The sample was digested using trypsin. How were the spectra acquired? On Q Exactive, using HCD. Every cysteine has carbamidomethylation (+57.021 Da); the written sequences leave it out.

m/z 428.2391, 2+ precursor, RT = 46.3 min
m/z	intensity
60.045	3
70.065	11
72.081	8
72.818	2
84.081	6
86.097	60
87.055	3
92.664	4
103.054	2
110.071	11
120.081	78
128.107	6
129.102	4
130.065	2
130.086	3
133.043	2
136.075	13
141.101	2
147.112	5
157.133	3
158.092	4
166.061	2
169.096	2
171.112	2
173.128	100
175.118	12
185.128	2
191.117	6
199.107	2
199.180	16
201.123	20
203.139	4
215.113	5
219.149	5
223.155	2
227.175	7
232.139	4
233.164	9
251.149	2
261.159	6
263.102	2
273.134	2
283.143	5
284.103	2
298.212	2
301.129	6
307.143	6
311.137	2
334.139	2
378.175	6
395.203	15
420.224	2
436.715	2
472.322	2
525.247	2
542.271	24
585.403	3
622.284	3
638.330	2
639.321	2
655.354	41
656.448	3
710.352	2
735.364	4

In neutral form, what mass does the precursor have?
Mass (neutral) 854.464 Da, computed as (m/z − 1.00728) × 2.

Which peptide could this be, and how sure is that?
* SILFYGR, almost certain

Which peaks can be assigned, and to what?
- 60.045: a1
- 86.097: imm(L/I)
- 120.081: imm(F)
- 136.075: imm(Y)
- 158.092: y1-NH3
- 173.128: a2
- 175.118: y1
- 199.180: internal IL-CO
- 201.123: b2
- 215.113: y2-NH3
- 227.175: internal IL
- 232.139: y2
- 233.164: internal LF-CO
- 261.159: internal LF
- 283.143: internal FY-CO
- 311.137: internal FY
- 378.175: y3-NH3
- 395.203: y3
- 525.247: y4-NH3
- 542.271: y4
- 638.330: y5-NH3
- 655.354: y5

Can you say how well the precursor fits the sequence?
The calculated value is m/z 428.2398, and the resulting error is -1.6 ppm.